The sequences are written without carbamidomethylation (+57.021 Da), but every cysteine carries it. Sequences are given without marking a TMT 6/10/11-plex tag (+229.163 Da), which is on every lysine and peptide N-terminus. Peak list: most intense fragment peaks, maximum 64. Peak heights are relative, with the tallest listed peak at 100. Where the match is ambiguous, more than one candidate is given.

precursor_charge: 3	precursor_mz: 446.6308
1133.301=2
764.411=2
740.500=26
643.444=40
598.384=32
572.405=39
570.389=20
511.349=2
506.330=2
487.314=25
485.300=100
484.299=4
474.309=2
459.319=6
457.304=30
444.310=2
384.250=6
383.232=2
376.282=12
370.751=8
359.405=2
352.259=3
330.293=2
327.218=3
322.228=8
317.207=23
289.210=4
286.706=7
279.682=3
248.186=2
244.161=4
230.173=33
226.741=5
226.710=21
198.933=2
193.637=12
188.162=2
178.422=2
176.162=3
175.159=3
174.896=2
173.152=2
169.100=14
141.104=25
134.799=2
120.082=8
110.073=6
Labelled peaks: internal-PA-28 141.104, internal-PA 169.100, intact tag 230.173, y3(2+) 286.706, a1 289.210, b1 317.207, y4(2+) 322.228, y5(2+) 370.751, y1 376.282, a3 457.304, y2 459.319, b3 485.300, y8(2+) 511.349, a4 570.389, y3 572.405, b4 598.384, y4 643.444, y5 740.500
Top hit: SPAIPALT(-18.01)K
Confidence: 90%
Theoretical neutral mass: 1336.8484 Da; Precursor error: +16.5 ppm; Intensity explained: 76%; Cleavages seen: 7 of 8; Observed mass: 1336.871 Da

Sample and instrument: Derived from Arabidopsis thaliana. Whole 9-day-old seedlings treated 12 h with 5 µg/mL tunicamycin or untreated; urea lysis, TCA precipitation, trypsin digestion, TMT labelling, high-pH reverse-phase fractionation, nanoLC-MS/MS on Q Exactive Plus. Conditions of this sample: material: whole seedlings. Protein cleavage by trypsin. Fragmentation type: HCD.